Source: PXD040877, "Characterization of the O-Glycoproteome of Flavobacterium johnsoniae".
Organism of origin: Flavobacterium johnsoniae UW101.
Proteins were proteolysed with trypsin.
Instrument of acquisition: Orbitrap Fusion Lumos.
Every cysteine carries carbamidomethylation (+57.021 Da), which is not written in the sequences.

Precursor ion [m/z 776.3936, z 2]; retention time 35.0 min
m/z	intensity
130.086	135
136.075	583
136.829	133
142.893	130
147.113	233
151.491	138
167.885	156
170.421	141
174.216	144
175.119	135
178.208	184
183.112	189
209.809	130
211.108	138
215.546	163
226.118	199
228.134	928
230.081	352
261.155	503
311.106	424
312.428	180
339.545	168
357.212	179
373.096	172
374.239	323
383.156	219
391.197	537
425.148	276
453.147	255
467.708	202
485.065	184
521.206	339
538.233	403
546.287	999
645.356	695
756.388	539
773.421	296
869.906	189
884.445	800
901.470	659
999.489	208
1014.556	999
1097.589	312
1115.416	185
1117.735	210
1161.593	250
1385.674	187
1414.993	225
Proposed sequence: LNYM[Oxidation]IQQVGDINK
Probability correct: 0.99
Alternative assignments: none
PTMs: oxidation on M4
Elemental formula: C67H110N18O22S
Precursor error: -2.3 ppm
Explained intensity: 69%
Cleavages seen: 10 of 12
Annotated peaks:
130.086 → y1-17
136.075 → immonium Y
147.113 → y1
211.108 → b2-17
228.134 → b2
261.155 → y2
311.106 → int(YM[Oxidation])
357.212 → y3-17
374.239 → y3
391.197 → b3
425.148 → int(NYM[Oxidation])
521.206 → b4-17
538.233 → b4
546.287 → y5
645.356 → y6
756.388 → y7-17
773.421 → y7
884.445 → y8-17
901.470 → y8
1014.556 → y9
1097.589 → y10-64
1161.593 → y10